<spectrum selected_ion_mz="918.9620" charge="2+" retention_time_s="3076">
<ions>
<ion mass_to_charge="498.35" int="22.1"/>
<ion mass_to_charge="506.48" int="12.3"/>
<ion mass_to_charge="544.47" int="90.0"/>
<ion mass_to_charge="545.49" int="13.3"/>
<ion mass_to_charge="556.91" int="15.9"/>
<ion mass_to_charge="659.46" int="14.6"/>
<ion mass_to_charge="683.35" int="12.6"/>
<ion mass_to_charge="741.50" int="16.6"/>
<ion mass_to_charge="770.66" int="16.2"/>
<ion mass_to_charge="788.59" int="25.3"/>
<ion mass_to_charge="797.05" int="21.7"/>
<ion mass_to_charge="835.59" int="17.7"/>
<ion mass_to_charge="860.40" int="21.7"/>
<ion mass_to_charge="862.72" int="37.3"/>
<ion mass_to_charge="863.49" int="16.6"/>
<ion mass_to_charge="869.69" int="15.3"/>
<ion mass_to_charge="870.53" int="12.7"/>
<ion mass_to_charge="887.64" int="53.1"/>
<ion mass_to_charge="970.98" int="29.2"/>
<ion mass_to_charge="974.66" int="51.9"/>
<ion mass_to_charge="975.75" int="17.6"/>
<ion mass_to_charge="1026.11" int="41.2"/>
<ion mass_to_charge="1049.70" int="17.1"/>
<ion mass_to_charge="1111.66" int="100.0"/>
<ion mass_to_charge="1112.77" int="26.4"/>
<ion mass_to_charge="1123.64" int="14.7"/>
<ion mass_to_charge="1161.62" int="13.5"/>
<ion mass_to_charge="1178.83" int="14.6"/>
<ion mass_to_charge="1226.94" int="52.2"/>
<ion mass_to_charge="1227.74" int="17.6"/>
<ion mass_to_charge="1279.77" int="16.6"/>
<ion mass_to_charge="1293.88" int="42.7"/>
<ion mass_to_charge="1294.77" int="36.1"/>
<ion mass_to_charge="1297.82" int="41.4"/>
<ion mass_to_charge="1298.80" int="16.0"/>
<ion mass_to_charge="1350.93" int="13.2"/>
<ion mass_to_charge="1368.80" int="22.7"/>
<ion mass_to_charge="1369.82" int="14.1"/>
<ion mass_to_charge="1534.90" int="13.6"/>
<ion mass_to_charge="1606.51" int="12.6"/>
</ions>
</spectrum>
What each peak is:
* 544.47 = y4
* 659.46 = y5 +D
* 788.59 = y6 +E
* 887.64 = y7 +V
* 974.66 = y8 +S
* 1111.66 = y9 +H
* 1226.94 = y10 +D
* 1297.82 = y11 +A
* 1368.80 = y12 +A
* 741.50 = y13²⁺ +L
* 862.72 = y15²⁺ +NQ
* 1049.70 = b10
* 1178.83 = b11 +E
* 1293.88 = b12 +D
* 1534.90 = b14 +LQ
* 869.69 = y7-H2O
* 1279.77 = y11-H2O
* 1161.62 = b11-NH3
* 835.59 = a8
* 545.49 = y4 isotope
* 975.75 = y8 isotope
* 1112.77 = y9 isotope
* 1227.74 = y10 isotope
* 1294.77 = b12 isotope
* 1298.80 = y11 isotope
* 1369.82 = y12 isotope
First choice: INQLAADHSVEDLQQR [99%]
Chemical formula: C76H125N25O28; Share of listed intensity explained: 75%; Bond coverage: 12 of 15; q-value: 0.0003; Protein match: Sugar-specific transcriptional regulator TrmB (JK351_19115, A0A8T5CIX9); Protein positions: 88-103; Taxon: Haloferax volcanii; Measured neutral mass: 1835.909 Da; Stretches of unproven order: N2-Q3, L13-Q14, Q15-R16

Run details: The sample was sourced from Haloferax volcanii. Experimental condition: material: cytoplasmic extract, nickel affinity eluate; extract: His6-tag co-affinity isolation, tryptic digest. The sample was digested using trypsin. Fragmentation was carried out by CID, with LTQ Orbitrap Velos as the instrument. Low-resolution MS/MS; allow 0.5 m/z on fragment masses.